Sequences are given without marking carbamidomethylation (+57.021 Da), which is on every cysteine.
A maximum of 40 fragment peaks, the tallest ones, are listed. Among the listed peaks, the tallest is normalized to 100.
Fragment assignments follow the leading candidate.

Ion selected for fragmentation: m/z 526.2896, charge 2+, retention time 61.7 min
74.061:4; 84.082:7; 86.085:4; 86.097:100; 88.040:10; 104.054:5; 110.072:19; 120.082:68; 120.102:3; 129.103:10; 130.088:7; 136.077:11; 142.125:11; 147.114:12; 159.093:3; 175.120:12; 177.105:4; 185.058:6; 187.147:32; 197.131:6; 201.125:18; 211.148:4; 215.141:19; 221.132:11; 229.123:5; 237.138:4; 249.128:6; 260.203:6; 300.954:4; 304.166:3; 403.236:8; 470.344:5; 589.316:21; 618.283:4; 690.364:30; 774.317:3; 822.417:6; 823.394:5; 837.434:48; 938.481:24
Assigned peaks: y1 at 175.12, y2 at 304.17, y3 at 403.24, y4 at 589.32, y5 at 690.36, y6 at 837.43, y7 at 938.48, b2 at 215.14, b2-H2O at 197.13, a2 at 187.15, int(VE-CO) at 201.13, int(TF-CO) at 221.13, int(VE) at 229.12, int(TF) at 249.13, Imm-T at 74.06, Imm-L/I at 86.10, Imm-F at 120.08, Imm-W at 159.09
Interpretation: ITFTWVER
Probability: 0.99
PTMs: none
Precursor mass error: +14.1 ppm
Explained intensity: 74%
Backbone bonds with an ion: 7 of 7
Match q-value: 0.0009
From protein: Signal transducer and activator of transcription 1-alpha/beta (STAT1, P42224)
Species: Homo sapiens
Precursor neutral mass: 1050.565 Da

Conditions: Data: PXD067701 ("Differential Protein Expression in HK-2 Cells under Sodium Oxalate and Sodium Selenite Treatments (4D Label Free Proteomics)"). The sample under study is from Homo sapiens. Urea lysis, FASP trypsin digestion; nanoLC (EASY nLC 1200, 30 cm C18, 150 min gradient) on Q Exactive HF-X, data-dependent acquisition, HCD top 60. Sample conditions: strain: HK-2; material: cells. Proteolysis was carried out with trypsin. Fragmentation used: HCD.